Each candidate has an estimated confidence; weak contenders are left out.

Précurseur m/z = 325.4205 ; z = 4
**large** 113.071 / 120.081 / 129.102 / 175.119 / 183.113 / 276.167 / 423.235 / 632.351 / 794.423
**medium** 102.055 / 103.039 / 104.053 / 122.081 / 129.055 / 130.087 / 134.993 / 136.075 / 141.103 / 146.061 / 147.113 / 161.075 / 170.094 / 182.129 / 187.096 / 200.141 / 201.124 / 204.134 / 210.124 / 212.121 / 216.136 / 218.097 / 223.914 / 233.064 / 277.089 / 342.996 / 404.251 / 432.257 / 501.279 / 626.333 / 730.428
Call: GMTSKPAGFM[Oxidation]KK, highly likely, 90%
Mods: oxidation on M10
Chemical formula: C56H95N15O16S2
Calculated mass: 1297.6523 Da
Precursor mass error: +0.5 ppm
Bond coverage: 3 of 11
Protein match: Small ribosomal subunit protein uS19 (RPS15, Q01855)
Location: 48-59
Protein's organism: Saccharomyces cerevisiae
Observed mass: 1297.653 Da
Order taken from the database: G1-K5, P6-A7, G8-K11
What each peak is:
| m/z | ion |
|---|---|
| 129.102 | y1-H2O |
| 120.081 | imm F |
| 794.423 | y7 |
| 147.113 | y1 |
| 161.075 | a2 |
| 730.428 | y7-CH4SO |
| 104.053 | imm M |
| 626.333 | y5 |
| 130.087 | y1-NH3 |

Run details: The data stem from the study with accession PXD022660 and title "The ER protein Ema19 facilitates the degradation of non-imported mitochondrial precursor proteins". Organisms in this study: Chlamydomonas reinhardtii and Saccharomyces cerevisiae. Sample conditions: material: cell lysate; medium: full medium with 2% glucose; extract: GFP-Trap co-immunoprecipitation, on-bead tryptic digest. Protease: trypsin. Instrument for these spectra: Q Exactive HF. Peaks come from MaxQuant's processed lists, in which most multiply charged fragments are given as 1+.